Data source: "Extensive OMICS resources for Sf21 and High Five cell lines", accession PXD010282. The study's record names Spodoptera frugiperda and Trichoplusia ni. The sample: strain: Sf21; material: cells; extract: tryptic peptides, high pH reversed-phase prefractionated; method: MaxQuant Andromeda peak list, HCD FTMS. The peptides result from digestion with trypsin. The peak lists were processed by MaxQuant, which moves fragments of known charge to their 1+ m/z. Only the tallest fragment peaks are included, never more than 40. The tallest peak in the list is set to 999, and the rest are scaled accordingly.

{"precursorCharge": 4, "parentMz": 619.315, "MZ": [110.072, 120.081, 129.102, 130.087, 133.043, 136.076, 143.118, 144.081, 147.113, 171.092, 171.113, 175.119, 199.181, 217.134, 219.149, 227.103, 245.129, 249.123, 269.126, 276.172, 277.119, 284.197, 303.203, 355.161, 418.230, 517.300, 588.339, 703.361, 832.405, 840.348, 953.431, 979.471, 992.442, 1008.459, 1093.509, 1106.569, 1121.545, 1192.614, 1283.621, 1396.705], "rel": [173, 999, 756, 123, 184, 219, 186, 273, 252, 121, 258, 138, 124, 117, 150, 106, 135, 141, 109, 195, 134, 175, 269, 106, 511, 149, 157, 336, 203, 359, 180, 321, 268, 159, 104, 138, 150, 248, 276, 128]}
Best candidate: KFPGNPKPEQC(cam)LVFEDAVN(deam)GVK
Conf.: confident, 99%
Close rivals: none
Molecular formula: C111H172N28O34S
Matched intensity: 69%
Organism: Spodoptera frugiperda
Measured neutral mass: 2473.231 Da
Assignments: 120.081 immonium F | 129.102 y1-H2O | 130.087 y1-NH3 | 133.043 immonium C(cam) | 143.118 int(AV-CO) | 147.113 y1 | 171.113 int(AV) | 217.134 int(FP-CO) | 227.103 int(PE) | 245.129 int(FP) | 249.123 int(FE-CO) | 269.126 int(PGN) | 276.172 b2 | 277.119 int(FE) | 303.203 y3 | 355.161 int(PEQ) | 418.230 y4 | 517.300 y5 | 588.339 y6 | 703.361 y7 | 832.405 y8 | 979.471 y9 | 1106.569 b10-NH3 | 1283.621 b11 | 1396.705 b12